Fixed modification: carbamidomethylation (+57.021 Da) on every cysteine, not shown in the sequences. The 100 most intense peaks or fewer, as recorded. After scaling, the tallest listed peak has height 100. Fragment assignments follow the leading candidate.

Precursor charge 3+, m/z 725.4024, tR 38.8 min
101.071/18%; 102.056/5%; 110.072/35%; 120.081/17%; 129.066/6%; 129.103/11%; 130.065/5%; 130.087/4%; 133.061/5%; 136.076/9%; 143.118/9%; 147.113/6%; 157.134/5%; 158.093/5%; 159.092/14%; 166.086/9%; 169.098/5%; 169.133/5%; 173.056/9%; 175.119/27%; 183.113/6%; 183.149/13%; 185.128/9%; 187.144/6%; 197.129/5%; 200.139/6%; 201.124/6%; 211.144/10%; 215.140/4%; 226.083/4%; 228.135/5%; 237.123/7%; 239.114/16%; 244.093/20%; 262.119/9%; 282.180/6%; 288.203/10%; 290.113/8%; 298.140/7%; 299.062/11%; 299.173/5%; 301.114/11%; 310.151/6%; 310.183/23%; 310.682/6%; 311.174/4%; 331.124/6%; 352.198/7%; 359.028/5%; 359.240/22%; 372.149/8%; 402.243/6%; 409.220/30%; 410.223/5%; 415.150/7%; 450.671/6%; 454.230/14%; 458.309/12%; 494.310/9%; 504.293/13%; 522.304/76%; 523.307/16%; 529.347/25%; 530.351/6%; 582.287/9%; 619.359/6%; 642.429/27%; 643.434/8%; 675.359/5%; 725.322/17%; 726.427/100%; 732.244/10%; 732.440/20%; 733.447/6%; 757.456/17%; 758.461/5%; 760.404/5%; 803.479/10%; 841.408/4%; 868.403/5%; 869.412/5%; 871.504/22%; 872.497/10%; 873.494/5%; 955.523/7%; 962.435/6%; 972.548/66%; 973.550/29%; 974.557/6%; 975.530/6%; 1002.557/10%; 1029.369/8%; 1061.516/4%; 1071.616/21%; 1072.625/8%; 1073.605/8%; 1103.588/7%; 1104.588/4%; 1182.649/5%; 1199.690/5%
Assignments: 175.12 -> y1; 288.20 -> y2; 359.24 -> y3; 458.31 -> y4; 529.35 -> y5; 642.43 -> y6; 757.46 -> y7; 871.50 -> y8; 972.55 -> y9; 1071.62 -> y10; 239.11 -> b2; 310.15 -> b3; 409.22 -> b4; 522.30 -> b5; 619.36 -> b6; 310.18 -> b6(2+); 732.44 -> b7; 803.48 -> b8; 402.24 -> b8(2+); 975.53 -> b10; 1103.59 -> b11; 158.09 -> y1-NH3; 955.52 -> y9-NH3; 1182.65 -> y11-NH3; 504.29 -> b5-H2O; 494.31 -> a5; 129.07 -> int. AG; 157.13 -> int. IA-CO; 173.06 -> int. GD; 183.11 -> int. VT-H2O; 183.15 -> int. IP-CO; 185.13 -> int. IA; 200.14 -> int. QV-CO; 201.12 -> int. VT; 211.14 -> int. IP; 228.14 -> int. QV; 244.09 -> int. DQ; 282.18 -> int. PIA; 301.11 -> int. GDQ; 331.12 -> int. TND; 372.15 -> int. AGDQ; 454.23 -> int. PIAGD; 582.29 -> int. PIAGDQ; 101.07 -> immonium Q; 110.07 -> immonium H; 310.68 -> b6(2+) M+1; 410.22 -> b4 M+1; 523.31 -> b5 M+1; 530.35 -> y5 M+1; 643.43 -> y6 M+1; 733.45 -> b7 M+1; 758.46 -> y7 M+1; 973.55 -> y9 M+1; 974.56 -> y9 M+2; 1072.63 -> y10 M+1; 1104.59 -> b11 M+1
Possible sequences:
* HTAVIPIAGDQVTNDIAVALR, 99%
Molecular formula: C95H160N28O30
Calculated mass: 2173.1855 Da
Precursor error: -0.1 ppm
Backbone bonds with an ion: 18 of 20
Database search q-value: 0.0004
Observed mass: 2173.185 Da
Order taken from the database: H1-T2, G9-D10

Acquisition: The sample is from Methylomonas sp. Conditions of this sample: strain: DH-1; material: cells; medium: nitrate mineral salts medium with 20% methane. Enzyme used for proteolysis: trypsin. Spectra were acquired by HCD fragmentation; the instrument was Q Exactive Plus.